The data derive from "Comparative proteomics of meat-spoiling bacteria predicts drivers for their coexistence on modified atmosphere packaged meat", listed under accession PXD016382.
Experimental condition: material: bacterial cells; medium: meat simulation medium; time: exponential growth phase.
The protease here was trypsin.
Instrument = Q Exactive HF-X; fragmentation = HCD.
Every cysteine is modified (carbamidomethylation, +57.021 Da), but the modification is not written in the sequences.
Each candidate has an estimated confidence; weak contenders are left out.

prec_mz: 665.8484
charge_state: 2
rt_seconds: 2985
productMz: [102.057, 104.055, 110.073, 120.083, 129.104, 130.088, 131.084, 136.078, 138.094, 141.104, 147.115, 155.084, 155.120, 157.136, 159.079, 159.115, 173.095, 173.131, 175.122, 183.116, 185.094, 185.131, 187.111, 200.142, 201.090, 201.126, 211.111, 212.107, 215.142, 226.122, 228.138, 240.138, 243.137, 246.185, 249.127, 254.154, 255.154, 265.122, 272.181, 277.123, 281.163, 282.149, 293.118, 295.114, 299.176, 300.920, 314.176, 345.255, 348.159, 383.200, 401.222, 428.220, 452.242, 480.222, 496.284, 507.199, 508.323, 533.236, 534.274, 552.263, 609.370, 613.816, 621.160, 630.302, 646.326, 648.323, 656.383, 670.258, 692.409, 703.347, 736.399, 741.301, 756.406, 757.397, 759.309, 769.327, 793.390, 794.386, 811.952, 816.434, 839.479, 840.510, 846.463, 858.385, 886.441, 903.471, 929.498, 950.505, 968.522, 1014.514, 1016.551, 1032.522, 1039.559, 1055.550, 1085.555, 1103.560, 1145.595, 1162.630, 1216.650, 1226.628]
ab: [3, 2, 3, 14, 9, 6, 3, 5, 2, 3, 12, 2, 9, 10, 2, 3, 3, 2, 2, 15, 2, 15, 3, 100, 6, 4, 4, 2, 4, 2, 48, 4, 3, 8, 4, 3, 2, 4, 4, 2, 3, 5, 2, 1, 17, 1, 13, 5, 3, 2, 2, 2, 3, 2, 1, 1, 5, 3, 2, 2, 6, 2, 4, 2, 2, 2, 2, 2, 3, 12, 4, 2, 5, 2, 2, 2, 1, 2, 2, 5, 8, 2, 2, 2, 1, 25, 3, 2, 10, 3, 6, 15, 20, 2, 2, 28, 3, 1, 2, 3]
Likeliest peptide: NLAEFM[Oxidation]TYVVK, firm, 99%
Mods: oxidation on M6; Theoretical neutral mass: 1329.6639 Da; Precursor error: +13.8 ppm; Intensity explained: 65%; Protein match: dTDP-4-dehydrorhamnose reductase (rfbD, A0A2R7ZYF1); Location: 189-199; Observed mass: 1329.682 Da; Residues the ladder does not order: none
Matched peaks: Imm-E at 102.057 | Imm-M at 104.055 | Imm-F at 120.083 | y1-H2O at 129.104 | y1-NH3 at 130.088 | Imm-Y at 136.078 | y1 at 147.115 | int. AE-CO at 173.095 | a2 at 200.142 | int. AE at 201.090 | b2-NH3 at 211.111 | b2 at 228.138 | y2 at 246.185 | int. EF-CO at 249.127 | int. TY at 265.122 | int. EF at 277.123 | b3-H2O at 281.163 | b3-NH3 at 282.149 | int. FM[Oxidation] at 295.114 | b3 at 299.176 | y3 at 345.255 | int. AEF at 348.159 | b4 at 428.220 | y7++ at 452.242 | y4 at 508.323 | y5 at 609.370 | y6-CH4SO at 692.409 | y6 at 756.406 | y7-CH4SO at 839.479 | y7 at 903.471 | y8-CH4SO at 968.522 | y8-H2O at 1014.514 | y8 at 1032.522 | y9-CH4SO at 1039.559 | y9-H2O at 1085.555 | y9 at 1103.560 | y10 at 1216.650
Likely co-fragmented peptide: LAELSLGLRQDD (2+), giving b2 at 185.131 | b3 at 314.176 | y4 at 533.236 | y5 at 646.326 | y6 at 703.347 | y7 at 816.434 | y9 at 1016.551 | y10 at 1145.595